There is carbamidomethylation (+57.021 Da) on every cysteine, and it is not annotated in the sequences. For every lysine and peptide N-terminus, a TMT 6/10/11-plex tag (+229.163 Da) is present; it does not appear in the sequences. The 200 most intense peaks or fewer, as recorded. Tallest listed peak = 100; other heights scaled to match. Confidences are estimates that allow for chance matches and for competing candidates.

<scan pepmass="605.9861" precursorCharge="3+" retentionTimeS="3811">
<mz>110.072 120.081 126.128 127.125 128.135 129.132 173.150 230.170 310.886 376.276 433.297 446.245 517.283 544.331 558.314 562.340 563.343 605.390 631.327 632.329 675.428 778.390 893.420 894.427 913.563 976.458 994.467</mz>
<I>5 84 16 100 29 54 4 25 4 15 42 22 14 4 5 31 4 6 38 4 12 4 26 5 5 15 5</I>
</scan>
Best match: TDANFDTFIEGK - almost certain
Formula: C76[13C]8H128N16[15N]2O26
Calculated mass: 1814.9456 Da
Explained intensity: 95%
Bond coverage: 10 of 11
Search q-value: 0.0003
From protein: Protein disulfide-isomerase A4 (pdia4, Q1ECX9)
Cleavage: one end was not made by the enzyme
Ions assigned: 120.081 immonium F, 126.128 reporter ion, 127.125 reporter ion, 128.135 reporter ion, 129.132 reporter ion, 230.170 whole tag, 376.276 y1, 433.297 y2, 446.245 b2, 517.283 b3, 544.331 y3-H2O, 562.340 y3, 563.343 y3 isotope, 631.327 b4, 632.329 b4 isotope, 675.428 y4, 778.390 b5, 893.420 b6, 894.427 b6 isotope, 976.458 b7-H2O, 994.467 b7

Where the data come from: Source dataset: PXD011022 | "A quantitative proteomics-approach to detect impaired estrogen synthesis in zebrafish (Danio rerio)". The biological source of the sample is Danio rerio. Experimental condition: material: liver; time: 21 days exposure. Digest: trypsin. The peptides were measured on Q Exactive.